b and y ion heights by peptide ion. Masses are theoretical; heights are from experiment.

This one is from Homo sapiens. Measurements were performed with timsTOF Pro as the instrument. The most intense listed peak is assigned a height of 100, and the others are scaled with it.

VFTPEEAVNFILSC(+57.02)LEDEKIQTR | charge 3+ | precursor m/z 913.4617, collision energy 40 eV
404.225 57 y3
517.309 52 y4
566.304 82 y9++
689.835 59 y11++
774.447 100 y6
889.474 55 y7
1018.516 60 y8
1018.528 45 y17++
1131.600 30 y9

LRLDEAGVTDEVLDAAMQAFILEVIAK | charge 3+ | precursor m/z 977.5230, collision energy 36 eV
331.234 55 y3
427.740 39 b8++
430.302 31 y4
478.264 41 b9++
535.777 25 b10++
559.345 39 y5
566.342 8 y10++
600.299 32 b11++
627.346 41 b5
631.862 46 y11++
649.833 45 b12++
667.381 68 y12++
672.429 30 y6
698.383 14 b6
702.900 42 y13++
706.375 44 b13++
755.405 15 b7
763.888 62 b14++
785.513 35 y7
799.407 34 b15++
816.955 40 y15++
834.926 32 b16++
854.473 19 b8
900.446 60 b17++
932.582 27 y8
955.521 38 b9
964.475 100 b18++
999.994 93 b19++
1003.619 66 y9
1070.548 16 b10
1073.528 36 b20++
1130.070 20 b21++
1131.677 21 y10
1186.612 49 b22++
1251.133 4 b23++
1262.718 18 y11
1298.659 15 b12
1300.667 38 b24++
1333.755 4 y12
1357.209 29 b25++
1404.792 14 y13

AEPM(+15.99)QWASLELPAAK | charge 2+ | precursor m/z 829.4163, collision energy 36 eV
386.240 50 y4
499.324 30 y5
573.234 28 b5
628.366 48 y6
759.313 100 b6
828.483 28 y8
899.520 37 y9
917.382 74 b8
1030.466 49 b9
1085.599 31 y10
1159.509 22 b10
1213.658 22 y11
1272.593 54 b11